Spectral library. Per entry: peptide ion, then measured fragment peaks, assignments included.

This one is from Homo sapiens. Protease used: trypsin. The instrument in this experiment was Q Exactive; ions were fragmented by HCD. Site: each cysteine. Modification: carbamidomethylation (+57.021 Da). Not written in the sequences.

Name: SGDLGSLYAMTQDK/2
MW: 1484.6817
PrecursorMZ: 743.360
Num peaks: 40
120.082 27
129.104 38 y1-18
136.077 28 Y immonium
147.115 38 y1
157.099 87
169.099 24
185.094 100
218.154 33
256.133 53
260.090 83 b3
314.098 33
332.112 44
371.187 23
404.224 27
412.269 30
486.760 25
491.253 30 y4
551.291 45
650.350 38
669.854 41
693.330 33 y6
694.368 41
763.448 30
838.386 24 y7-18
856.395 63 y7
883.515 32
909.424 37
926.494 33
972.505 28
999.547 29
1000.535 26
1027.562 29
1040.472 44
1056.516 24 y9
1113.542 59 y10
1114.529 26
1142.589 25
1229.621 54
1300.649 37
1338.709 27
Estimated confidence: confident